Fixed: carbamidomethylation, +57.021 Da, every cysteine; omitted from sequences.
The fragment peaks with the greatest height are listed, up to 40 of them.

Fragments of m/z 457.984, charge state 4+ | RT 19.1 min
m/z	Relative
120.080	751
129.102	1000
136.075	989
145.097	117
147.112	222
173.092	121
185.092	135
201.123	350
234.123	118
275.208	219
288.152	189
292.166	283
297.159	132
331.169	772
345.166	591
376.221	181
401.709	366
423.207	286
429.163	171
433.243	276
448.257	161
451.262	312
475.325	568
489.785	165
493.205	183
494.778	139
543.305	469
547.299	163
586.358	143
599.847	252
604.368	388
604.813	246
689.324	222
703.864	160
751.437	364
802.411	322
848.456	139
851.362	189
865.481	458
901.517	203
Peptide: YKMPTDDINFESLKK (prob. 0.99)
Modifications: none
Chemical formula: C82H129N19O26S
Calculated monoisotopic mass: 1827.9077 Da
Cleavages seen: 11 of 14
Protein match: Protein disulfide-isomerase-like protein of the testis (Pdilt, Q9DAN1)
Residues: 344-358
Observed mass: 1827.907 Da
Order taken from the database: Y1-K2, P4-T5, S12-L13
Peak annotations:
| m/z | ion |
|---|---|
| 120.080 | imm F |
| 129.102 | y1-H2O |
| 136.075 | imm Y |
| 147.112 | y1 |
| 201.123 | int(SL) |
| 275.208 | y2 |
| 292.166 | b2 |
| 376.221 | y6++ |
| 423.207 | b3 |
| 429.163 | int(PTDD) |
| 433.243 | y7++ |
| 475.325 | y4 |
| 489.785 | y8++ |
| 547.299 | y9++ |
| 586.358 | y5-H2O |
| 604.368 | y5 |
| 604.813 | y10++ |
| 703.864 | y12++ |
| 751.437 | y6 |
| 848.456 | y7-NH3 |
| 851.362 | b7 |
| 865.481 | y7 |

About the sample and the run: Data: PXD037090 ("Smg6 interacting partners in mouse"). Sample organism: Mus musculus. Experimental condition: material: chromatoid body from testis; genotype: control (Smg6 floxed, Ngn3-Cre negative); extract: DDX4 immunoprecipitation (chromatoid body isolation). Proteolytic enzyme: trypsin. The instrument was LTQ Orbitrap Elite, and the fragmentation method was HCD.